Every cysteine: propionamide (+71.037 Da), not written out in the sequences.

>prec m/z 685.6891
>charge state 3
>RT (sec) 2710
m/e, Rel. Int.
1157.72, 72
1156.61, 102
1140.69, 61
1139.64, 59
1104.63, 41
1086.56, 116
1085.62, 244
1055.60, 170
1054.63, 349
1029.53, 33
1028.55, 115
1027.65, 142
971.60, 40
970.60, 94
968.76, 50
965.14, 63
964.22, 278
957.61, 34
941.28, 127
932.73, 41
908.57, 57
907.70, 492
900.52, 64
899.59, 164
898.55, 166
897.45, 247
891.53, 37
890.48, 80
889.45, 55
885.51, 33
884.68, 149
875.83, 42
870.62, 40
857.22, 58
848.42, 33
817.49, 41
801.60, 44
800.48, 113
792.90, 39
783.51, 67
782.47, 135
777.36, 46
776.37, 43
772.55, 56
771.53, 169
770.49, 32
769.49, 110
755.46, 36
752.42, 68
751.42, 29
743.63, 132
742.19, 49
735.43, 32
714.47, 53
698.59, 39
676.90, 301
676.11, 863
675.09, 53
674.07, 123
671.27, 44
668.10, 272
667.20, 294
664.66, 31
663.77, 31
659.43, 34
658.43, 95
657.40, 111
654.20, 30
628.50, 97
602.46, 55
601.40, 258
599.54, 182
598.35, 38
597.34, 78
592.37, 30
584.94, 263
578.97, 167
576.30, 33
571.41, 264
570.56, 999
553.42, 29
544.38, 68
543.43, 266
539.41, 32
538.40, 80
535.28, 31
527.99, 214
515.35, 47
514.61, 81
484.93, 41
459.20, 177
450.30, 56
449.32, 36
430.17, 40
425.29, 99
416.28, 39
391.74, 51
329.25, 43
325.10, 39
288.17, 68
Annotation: y2+ +IR (288.17), y3+ +H (425.29), y4+ +L (538.40), y6+ +DE (782.47), y7+ +D (897.45), y8+ +M (1028.55), y9+ +G (1085.62), y9++ (543.43), y10+ +A (1156.61), y10++ (578.97), y13++ +TEV (743.63), y14++ +V (792.90), y16++ +TQ (907.70), y17++ +I (964.22), b5+ (570.56), b7+ +TE (800.48), b9+ +VA (970.60), b10+ +G (1027.65), b10++ (514.61), b16++ (884.68), b17++ +I (941.28), b5-NH3+ (553.42), b11-H2O+ (1140.69), y11++ or b12-H2O++ (628.50), y4+ iso1 (539.41), b5+ iso1 (571.41), b7+ iso1 (801.60), y7+ iso1 (898.55), b9+ iso1 (971.60), y8+ iso1 (1029.53), y9+ iso1 (1086.56), y10+ iso1 (1157.72)
Candidates:
1) KITQVTEVAGMDDELHIR | confident
Modified residues: none
Formula: C87H147N25O30S
Calculated mass: 2054.0466 Da
Mass error: -0.6 ppm
Intensity explained: 44%
Cleavages seen: 14 of 17
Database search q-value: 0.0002

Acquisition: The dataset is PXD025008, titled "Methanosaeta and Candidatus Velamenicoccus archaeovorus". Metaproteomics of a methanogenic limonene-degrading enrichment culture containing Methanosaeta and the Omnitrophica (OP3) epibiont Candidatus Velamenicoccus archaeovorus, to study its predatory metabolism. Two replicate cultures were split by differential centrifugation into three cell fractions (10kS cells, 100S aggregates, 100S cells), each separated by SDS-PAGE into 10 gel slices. Sample conditions: run type: fraction series; organism: Methanosaeta and Candidatus Velamenicoccus archaeovorus (enrichment culture); material: cells; medium: methanogenic medium with limonene as carbon source; extract: 10 000 S pellet (10kS cells); fraction: gel slice 04. Digestion of the proteins employed trypsin. Which instrument and fragmentation? LTQ Orbitrap Velos and CID. Expect fragment mass errors of up to 0.5 m/z.